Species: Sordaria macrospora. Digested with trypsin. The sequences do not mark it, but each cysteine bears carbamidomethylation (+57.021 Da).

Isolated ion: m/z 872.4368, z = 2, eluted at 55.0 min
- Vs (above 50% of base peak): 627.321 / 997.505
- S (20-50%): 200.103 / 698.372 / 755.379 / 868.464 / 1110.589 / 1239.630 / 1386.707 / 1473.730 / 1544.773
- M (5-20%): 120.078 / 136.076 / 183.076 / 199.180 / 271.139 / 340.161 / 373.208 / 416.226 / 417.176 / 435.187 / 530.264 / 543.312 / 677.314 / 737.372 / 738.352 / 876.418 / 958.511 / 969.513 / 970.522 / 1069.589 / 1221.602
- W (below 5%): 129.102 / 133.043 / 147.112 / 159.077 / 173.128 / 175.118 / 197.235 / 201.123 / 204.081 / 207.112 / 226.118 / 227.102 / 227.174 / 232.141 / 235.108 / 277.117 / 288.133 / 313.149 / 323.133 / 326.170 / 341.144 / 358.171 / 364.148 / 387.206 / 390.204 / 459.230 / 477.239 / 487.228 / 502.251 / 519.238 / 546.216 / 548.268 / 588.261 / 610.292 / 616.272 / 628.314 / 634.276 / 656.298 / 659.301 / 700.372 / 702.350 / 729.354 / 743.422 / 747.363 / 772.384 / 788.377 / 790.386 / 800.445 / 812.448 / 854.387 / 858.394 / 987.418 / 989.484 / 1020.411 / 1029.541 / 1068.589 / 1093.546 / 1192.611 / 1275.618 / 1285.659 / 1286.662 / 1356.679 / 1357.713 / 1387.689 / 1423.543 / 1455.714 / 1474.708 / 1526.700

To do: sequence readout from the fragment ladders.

Precursor m/z = 872.4368, charge = 2+, neutral mass = 1742.859 Da.

y ions in order from the C-terminus, measured from water plus a proton (19.018):
y1 175.118: +156.100 = R
y2 232.141: +57.023 = G
y4 416.226: +184.085 = a gap consistent with P + S
y5 530.264: +114.038 = N
y6 627.321: +97.057 = P
y7 755.379: +128.058 = Q
y8 868.464: +113.085 = L/I
y9 997.505: +129.041 = E
y10 1110.589: +113.084 = L/I
y11 1239.630: +129.041 = E
y12 1386.707: +147.077 = F
y13 1473.730: +87.023 = S
y14 1544.773: +71.043 = A
Step from the last y ion to MH+: 199.09 = a gap consistent with A + Q

b series (read from the N-terminus; start 1.007, a proton):
b2 200.103: +199.096 = a gap consistent with A + Q
b3 271.139: +71.036 = A
b4 358.171: +87.032 = S
b6 634.276: +276.105 = a gap consistent with E + F
b7 747.363: +113.087 = L/I
b8 876.418: +129.055 = E
b9 989.484: +113.066 = L/I

Together the steps give [199.096 Da]ASFELELQPN[184.085 Da]GR, with each open stretch written as its mass. Leu and Ile weigh the same, so both are written L.

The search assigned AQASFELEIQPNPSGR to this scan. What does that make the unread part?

AQ weighs 199.096, for the gap of 199.096.
PS weighs 184.085, for the gap of 184.085.
The whole peptide comes to 1742.859 Da, against 1742.859 measured.

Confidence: 99%
Annotated peaks: 175.118 = y1, 232.141 = y2, 416.226 = y4, 530.264 = y5, 627.321 = y6, 755.379 = y7, 868.464 = y8, 997.505 = y9, 1110.589 = y10, 1239.630 = y11, 1386.707 = y12, 1473.730 = y13, 737.372 = y13 2+, 1544.773 = y14, 200.103 = b2, 271.139 = b3, 358.171 = b4, 634.276 = b6, 747.363 = b7, 876.418 = b8, 989.484 = b9, 610.292 = y6-NH3, 738.352 = y7-NH3, 1093.546 = y10-NH3, 1221.602 = y11-H2O, 1455.714 = y13-H2O, 183.076 = b2-NH3, 340.161 = b4-H2O, 341.144 = b4-NH3, 487.228 = b5-H2O, 616.272 = b6-H2O, 729.354 = b7-H2O, 858.394 = b8-H2O, 159.077 = internal-AS, 207.112 = internal-SF-CO, 226.118 = internal-QP, 235.108 = internal-SF, 277.117 = internal-FE, 364.148 = internal-SFE, 390.204 = internal-FEL, 435.187 = internal-ASFE, 120.078 = imm(F)